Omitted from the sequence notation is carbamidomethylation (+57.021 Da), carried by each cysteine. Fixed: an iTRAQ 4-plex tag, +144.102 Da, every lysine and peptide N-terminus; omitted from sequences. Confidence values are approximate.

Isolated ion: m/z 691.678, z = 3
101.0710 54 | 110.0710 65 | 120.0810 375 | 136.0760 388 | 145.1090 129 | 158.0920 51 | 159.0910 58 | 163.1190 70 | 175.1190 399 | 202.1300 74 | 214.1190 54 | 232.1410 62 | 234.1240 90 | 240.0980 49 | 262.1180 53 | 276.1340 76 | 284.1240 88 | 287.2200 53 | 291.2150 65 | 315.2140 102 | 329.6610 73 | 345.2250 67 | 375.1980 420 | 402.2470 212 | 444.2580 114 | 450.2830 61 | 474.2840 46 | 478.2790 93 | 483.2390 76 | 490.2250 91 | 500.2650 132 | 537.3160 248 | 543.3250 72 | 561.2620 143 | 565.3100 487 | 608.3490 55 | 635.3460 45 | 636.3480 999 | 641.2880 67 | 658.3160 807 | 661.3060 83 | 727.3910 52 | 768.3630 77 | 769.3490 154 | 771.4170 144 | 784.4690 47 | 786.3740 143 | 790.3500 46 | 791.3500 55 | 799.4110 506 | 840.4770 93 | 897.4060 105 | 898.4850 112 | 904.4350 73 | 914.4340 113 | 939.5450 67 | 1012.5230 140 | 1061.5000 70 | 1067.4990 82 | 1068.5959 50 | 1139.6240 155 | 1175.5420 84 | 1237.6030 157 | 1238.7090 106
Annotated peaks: 101.0710 -> Q immonium; 120.0810 -> F immonium; 136.0760 -> Y immonium; 145.1090 -> intact tag; 158.0920 -> y1-NH3; 175.1190 -> y1; 214.1190 -> internal VN; 232.1410 -> b1; 234.1240 -> internal NF-CO; 262.1180 -> internal NF; 276.1340 -> internal FQ; 284.1240 -> internal PAD; 329.6610 -> y6(2+); 345.2250 -> b2; 375.1980 -> y3; 402.2470 -> b3; 490.2250 -> y4; 537.3160 -> a4; 561.2620 -> y5; 565.3100 -> b4; 608.3490 -> a5; 636.3480 -> b5; 641.2880 -> y6-NH3; 658.3160 -> y6; 768.3630 -> y7-H2O; 769.3490 -> y7-NH3; 771.4170 -> a6; 786.3740 -> y7; 799.4110 -> b6; 897.4060 -> y8-NH3; 898.4850 -> b7; 914.4340 -> y8; 1012.5230 -> b8; 1061.5000 -> y9; 1175.5420 -> y10
First choice: SLGYAYVNFQQPADAER (prob. 99%)
Modified residues: only the fixed ones; Chemical formula: C90[13C]3H137N24[15N]O29; Monoisotopic mass: 2072.0085 Da; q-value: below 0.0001; Residues the ladder does not order: A15-E16

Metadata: The biological source of the sample is Mus musculus. Experimental condition: material: sperm; itraq mix: Cmtm4 knockout and wild type. Proteins were cut into peptides with trypsin. The instrument was Q Exactive.